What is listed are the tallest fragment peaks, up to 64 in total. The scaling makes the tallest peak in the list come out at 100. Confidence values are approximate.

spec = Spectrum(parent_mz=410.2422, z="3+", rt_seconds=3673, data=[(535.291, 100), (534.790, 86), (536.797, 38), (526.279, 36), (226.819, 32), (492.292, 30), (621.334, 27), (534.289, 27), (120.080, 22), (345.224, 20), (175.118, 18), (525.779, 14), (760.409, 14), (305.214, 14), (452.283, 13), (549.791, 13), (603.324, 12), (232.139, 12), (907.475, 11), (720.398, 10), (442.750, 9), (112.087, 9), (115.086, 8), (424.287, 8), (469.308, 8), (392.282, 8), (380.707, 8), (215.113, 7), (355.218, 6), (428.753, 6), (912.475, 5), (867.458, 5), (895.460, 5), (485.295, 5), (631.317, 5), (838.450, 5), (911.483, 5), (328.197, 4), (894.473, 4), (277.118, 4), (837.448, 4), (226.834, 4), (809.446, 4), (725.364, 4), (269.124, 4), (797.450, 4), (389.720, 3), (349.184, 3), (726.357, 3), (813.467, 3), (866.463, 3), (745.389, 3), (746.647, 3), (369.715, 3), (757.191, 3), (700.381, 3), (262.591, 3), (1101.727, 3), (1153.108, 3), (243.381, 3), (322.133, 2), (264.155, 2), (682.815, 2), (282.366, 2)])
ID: (tmtpro)-FREFLGR
Match probability: 0.99
Runners-up: none
Modifications: a TMTpro tag on the N-terminus
Molecular formula: C51[13C]7H90N14[15N]2O13
Precursor mass error: -0.1 ppm
Intensity explained: 32%
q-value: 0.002
Neutral mass: 1227.705 Da
Order not shown by the fragments: none
Fragment annotation:
- 492.292: y4
- 621.334: y5
- 120.080: immonium F
- 345.224: y3
- 175.118: y1
- 760.409: y6-NH3
- 305.214: intact tag
- 452.283: b1
- 603.324: y5-H2O
- 232.139: y2
- 720.398: b3-NH3
- 442.750: b4^2
- 112.087: immonium R-NH3
- 424.287: a1
- 380.707: y6-NH3^2
- 215.113: y2-NH3
- 328.197: y3-NH3

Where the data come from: Digestion enzyme: trypsin. Instrument = Orbitrap Fusion Lumos.